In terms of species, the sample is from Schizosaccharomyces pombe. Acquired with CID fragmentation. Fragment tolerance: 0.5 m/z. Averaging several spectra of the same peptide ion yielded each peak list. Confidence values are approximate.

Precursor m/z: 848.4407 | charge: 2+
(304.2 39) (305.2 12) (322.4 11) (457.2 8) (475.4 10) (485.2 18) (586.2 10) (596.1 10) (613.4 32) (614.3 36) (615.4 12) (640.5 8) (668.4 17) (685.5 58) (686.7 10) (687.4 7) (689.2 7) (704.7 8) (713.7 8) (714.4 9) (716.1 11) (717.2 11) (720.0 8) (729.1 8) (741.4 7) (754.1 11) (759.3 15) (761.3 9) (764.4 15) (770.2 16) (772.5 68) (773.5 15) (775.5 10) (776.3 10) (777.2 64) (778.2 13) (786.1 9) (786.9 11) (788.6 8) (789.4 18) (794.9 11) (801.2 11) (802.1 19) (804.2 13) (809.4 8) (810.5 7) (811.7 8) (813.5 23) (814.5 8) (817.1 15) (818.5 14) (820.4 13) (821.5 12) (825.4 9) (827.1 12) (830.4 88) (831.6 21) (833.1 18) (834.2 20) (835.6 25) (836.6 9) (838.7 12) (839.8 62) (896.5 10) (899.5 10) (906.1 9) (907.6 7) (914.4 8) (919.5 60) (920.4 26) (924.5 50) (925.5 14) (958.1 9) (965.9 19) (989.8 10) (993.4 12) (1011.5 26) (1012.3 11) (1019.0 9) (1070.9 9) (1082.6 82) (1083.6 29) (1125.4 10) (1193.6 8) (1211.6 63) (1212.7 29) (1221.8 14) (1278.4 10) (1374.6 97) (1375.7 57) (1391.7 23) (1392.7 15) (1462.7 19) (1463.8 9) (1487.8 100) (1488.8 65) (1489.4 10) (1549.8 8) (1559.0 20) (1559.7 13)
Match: HALYEYFSPLGLASK, probability 99%
PTMs: none | Molecular formula: C81H118N18O22 | Intensity explained: 59% | Backbone bonds with an ion: 11 of 14 | Protein's organism: Schizosaccharomyces pombe | Residues whose order the peaks leave open: H1-A2, P9-L10, G11-L12
Ions assigned: 304.2 b3-H2O, 305.2 y3, 457.2 a4 or y5-H2O, 475.4 y5, 485.2 b4, 614.3 b5, 615.4 b5 M+1, 668.4 y7-NH3, 685.5 y7, 759.3 b6-H2O, 772.5 y8, 773.5 y8 M+1, 777.2 b6, 778.2 b6 M+1, 839.8 p-H2O++, 919.5 y9, 920.4 y9 M+1, 924.5 b7, 925.5 b7 M+1, 993.4 b8-H2O, 1011.5 b8, 1082.6 y10, 1083.6 y10 M+1, 1193.6 y11-H2O or a10, 1211.6 y11, 1212.7 y11 M+1, 1374.6 y12, 1375.7 y12 M+1, 1391.7 b12, 1392.7 b12 M+1, 1462.7 b13, 1463.8 b13 M+1, 1487.8 y13, 1488.8 y13 M+1, 1549.8 b14